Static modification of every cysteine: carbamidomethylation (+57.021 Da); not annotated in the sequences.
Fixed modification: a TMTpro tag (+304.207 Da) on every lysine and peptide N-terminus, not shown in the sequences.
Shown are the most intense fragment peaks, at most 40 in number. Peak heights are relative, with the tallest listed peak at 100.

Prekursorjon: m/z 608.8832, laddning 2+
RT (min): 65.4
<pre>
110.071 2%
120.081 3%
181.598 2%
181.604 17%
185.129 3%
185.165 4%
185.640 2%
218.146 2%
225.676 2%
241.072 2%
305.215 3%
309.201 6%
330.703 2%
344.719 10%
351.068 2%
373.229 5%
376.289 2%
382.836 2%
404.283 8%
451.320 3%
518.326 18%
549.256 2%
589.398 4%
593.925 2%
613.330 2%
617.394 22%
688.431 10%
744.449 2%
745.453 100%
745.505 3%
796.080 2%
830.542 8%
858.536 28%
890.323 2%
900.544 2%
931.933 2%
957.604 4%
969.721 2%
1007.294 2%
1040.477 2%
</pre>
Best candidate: VNVAGLVLAG (near certain)
PTMs: only the fixed ones; Molecular formula: C49[13C]7H98N12[15N]2O15; Monoisotopic mass: 1215.7512 Da; Cleavages seen: 7 of 9; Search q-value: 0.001; Protein match: Eukaryotic peptide chain release factor subunit 1 (Etf1, Q8BWY3); Order taken from the database: L8-G10
Fragment ions:
* 404.283 = b1
* 518.326 = b2
* 617.394 = b3
* 688.431 = b4
* 745.453 = b5
* 858.536 = b6
* 957.604 = b7
* 376.289 = a1
* 589.398 = a3
* 830.542 = a6
* 185.129 = LA internal
* 305.215 = whole tag

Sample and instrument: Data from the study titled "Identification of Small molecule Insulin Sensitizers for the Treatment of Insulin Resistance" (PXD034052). Organism of origin: Mus musculus. Conditions of this sample: multiplex: pooled TMTpro-16plex channels of mixed experimental conditions. For digestion, trypsin was used. MS instrument: Orbitrap Eclipse | fragmentation: HCD.